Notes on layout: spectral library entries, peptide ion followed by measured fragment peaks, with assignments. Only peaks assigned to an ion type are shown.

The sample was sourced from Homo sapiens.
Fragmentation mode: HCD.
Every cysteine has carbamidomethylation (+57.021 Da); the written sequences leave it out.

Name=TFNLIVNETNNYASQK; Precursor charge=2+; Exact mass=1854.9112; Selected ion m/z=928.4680
mz | RelativeIntensity | ion
147.113 | 9 | y1
221.128 | 10 | a2
362.204 | 20 | y3
363.167 | 47 | b3
433.242 | 18 | y4
448.256 | 15 | a4
476.251 | 92 | b4
561.344 | 12 | a5
571.323 | 11 | b5-H2O
589.336 | 51 | b5
596.308 | 13 | y5
688.410 | 15 | b6
919.946 | 53 | precursor-NH3++
925.436 | 33 | y8
1054.481 | 15 | y9
1151.510 | 12 | y10-NH3
1168.510 | 70 | y10
1267.599 | 94 | y11
1268.598 | 100 | y11 M+1
1380.683 | 35 | y12
END
Probability correct: 0.99

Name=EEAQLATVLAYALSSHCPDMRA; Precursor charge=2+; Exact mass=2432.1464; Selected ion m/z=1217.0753
mz | RelativeIntensity | ion
183.077 | 31 | internal EA-H2O
185.129 | 17 | internal LA
200.104 | 93 | internal AQ
201.088 | 36 | internal EA
213.088 | 23 | internal PD
231.098 | 17 | a2
241.083 | 54 | b2-H2O
259.093 | 48 | b2
311.136 | 53 | internal EAQ-H2O
312.120 | 88 | b3-H2O
313.189 | 37 | internal AQL
329.147 | 58 | internal EAQ
330.129 | 53 | b3
440.179 | 83 | b4-H2O
458.191 | 35 | b4
553.264 | 74 | b5-H2O
571.275 | 26 | b5
624.299 | 24 | b6-H2O
642.316 | 29 | b6
725.351 | 44 | b7-H2O
731.289 | 36 | y6-H2O
824.417 | 56 | b8-H2O
842.431 | 19 | b8
886.359 | 44 | y7
937.508 | 18 | b9-H2O
973.387 | 60 | y8
1060.420 | 100 | y9
1173.505 | 80 | y10
1244.544 | 95 | y11
1407.609 | 93 | y12
1478.645 | 72 | y13
1591.734 | 82 | y14
1791.841 | 24 | y16
1862.881 | 21 | y17
END
Probability correct: 0.90